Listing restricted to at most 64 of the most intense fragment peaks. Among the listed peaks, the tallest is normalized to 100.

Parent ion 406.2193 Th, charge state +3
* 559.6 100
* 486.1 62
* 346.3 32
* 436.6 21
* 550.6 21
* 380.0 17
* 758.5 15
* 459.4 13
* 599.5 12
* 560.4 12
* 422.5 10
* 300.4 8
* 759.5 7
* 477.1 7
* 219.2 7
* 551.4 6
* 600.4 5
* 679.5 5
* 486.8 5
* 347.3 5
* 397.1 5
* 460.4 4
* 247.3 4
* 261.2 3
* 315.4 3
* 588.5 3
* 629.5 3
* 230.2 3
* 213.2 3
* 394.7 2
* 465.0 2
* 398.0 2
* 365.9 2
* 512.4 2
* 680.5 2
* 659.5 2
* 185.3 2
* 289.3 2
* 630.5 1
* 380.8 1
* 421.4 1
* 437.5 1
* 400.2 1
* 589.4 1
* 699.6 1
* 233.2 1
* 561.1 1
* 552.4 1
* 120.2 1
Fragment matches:
y9++: 559.6
y8++: 486.1
y3+: 346.3
b7++: 436.6
y9-H2O++: 550.6
b6++: 380.0
b6+: 758.5
y4+: 459.4
b6+ 13C: 759.5
a2+: 219.2
y4+ 13C: 460.4
b2+: 247.3
b5++: 315.4
y5+: 588.5
b5+: 629.5
b8++: 465.0
b5+ 13C: 630.5
y5+ 13C: 589.4
Peptide matches:
  VFRPEELGNR - confident
Formula: C53H85N17O16; Error: +0.0 ppm; Share of listed intensity explained: 74%; Bond coverage: 6 of 9; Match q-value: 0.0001; Protein match: Alpha/beta hydrolase fold-3 domain-containing protein (SELMODRAFT_169813, D8RB57); Location: 67-76; Species: Selaginella moellendorffii

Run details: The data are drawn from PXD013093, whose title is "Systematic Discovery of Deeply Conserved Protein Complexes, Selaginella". Origin (species): Selaginella moellendorffii. Sample conditions: run type: fraction series; material: green tissue; extract: native protein extract, size exclusion chromatography; fraction: SEC fraction 26. Enzyme used for proteolysis: trypsin. MS instrument: Orbitrap Fusion Lumos. Fragments were measured at unit resolution, so match them within 0.5 m/z.